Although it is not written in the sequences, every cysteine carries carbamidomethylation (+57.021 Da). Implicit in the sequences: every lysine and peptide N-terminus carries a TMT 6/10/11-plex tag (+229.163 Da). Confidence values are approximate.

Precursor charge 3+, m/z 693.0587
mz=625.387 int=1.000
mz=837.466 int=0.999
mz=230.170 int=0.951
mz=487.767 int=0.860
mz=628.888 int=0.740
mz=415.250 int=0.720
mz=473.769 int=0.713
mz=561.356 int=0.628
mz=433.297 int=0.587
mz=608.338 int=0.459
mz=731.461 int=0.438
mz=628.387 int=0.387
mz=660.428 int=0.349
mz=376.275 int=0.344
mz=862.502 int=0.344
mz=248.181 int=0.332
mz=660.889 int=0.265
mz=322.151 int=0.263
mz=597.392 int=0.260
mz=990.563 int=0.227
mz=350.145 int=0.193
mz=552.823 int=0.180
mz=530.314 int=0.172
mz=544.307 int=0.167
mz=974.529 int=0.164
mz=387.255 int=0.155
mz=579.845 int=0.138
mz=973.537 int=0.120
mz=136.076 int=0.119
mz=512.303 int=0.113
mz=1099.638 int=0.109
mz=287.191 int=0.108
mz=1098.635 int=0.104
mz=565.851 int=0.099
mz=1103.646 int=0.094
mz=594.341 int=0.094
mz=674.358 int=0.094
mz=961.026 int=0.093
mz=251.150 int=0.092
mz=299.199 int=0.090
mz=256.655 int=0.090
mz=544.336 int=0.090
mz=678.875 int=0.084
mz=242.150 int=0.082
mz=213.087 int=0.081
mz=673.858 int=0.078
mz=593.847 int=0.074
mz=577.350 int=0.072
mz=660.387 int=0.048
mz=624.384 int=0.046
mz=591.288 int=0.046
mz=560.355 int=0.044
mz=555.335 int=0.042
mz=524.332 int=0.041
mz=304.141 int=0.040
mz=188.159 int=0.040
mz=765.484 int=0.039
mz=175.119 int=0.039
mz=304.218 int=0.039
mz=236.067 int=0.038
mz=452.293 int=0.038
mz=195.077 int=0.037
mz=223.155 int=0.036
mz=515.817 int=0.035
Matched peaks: y1+ +K (376.275); y2+ +G (433.297); y3+ +Q (561.356); y4+ +V (660.428); y5+ +A (731.461); y6+ +M (862.502); y7+ +Q (990.563); y8+ +L (1103.646); b1+ +G (287.191); b2+ +Q (415.250); b3+ +P (512.303); b4+ +L (625.387); b6+ +PD (837.466); b7+ +H (974.529); b7++ (487.767); b8++ +L (544.307); b9++ +Q (608.338); b10++ +M (673.858); y7-NH3+ (973.537); a2+ (387.255); a4+ (597.392); int PD (213.087); int HL-CO (223.155); int LQ (242.150); int HL (251.150); int PDH (350.145); int PDHLQ (591.288); cleaved tag (230.170); b10++ isotope (674.358)
Suggested sequence: GQPLPDHLQMAVQGK
Certainty: 0.99
Other possibilities: none
Elemental formula: C86[13C]8H155N23[15N]2O25S
Precursor mass error: -0.6 ppm
Explained intensity: 67%
Backbone bonds with an ion: 13 of 14
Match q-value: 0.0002
Organism: Homo sapiens
Precursor neutral mass: 2076.154 Da
Residues whose order the peaks leave open: P5-D6

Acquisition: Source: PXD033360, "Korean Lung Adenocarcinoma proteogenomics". Origin (species): Homo sapiens. Conditions of this sample: material: lung tissue; clinical group: never-smoker lung adenocarcinoma without EGFR or ALK alteration; extract: tryptic peptides, high-pH reversed-phase fraction, global proteome; fraction: 24. Digestion: trypsin. For these measurements the instrument was Q Exactive and fragmentation was done by HCD.